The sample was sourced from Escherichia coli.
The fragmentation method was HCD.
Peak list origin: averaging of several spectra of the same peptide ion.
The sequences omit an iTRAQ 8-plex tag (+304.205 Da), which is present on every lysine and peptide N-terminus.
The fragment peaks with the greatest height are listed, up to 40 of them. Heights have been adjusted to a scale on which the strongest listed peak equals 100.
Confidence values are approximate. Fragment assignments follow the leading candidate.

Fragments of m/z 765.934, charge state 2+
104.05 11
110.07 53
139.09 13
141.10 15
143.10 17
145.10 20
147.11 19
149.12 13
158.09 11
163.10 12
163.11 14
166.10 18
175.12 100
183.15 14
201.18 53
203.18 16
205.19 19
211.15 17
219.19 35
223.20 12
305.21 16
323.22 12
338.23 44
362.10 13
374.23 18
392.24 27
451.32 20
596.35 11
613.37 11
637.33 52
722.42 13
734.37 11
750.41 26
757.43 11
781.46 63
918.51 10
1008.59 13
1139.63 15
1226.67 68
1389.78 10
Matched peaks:
175.12 → y1 +R
613.37 → y5
781.46 → y7 +PA
1008.59 → y9 +NI
1139.63 → y10 +M
392.24 → b1 +S
637.33 → b3 +MN
750.41 → b4 +I
918.51 → b6 +PA
158.09 → y1-NH3
596.35 → y5-NH3
722.42 → a4
757.43 → prec-NH3 2+
104.05 → Imm-M
305.21 → tag ion
Potential peptides: {"SMNIPAPLLDR": "99%"}
Calculated monoisotopic mass: 1529.8543 Da; Intensity explained: 41%; Cleavages seen: 6 of 10; Protein match: Lon protease (lon, P0A9M0)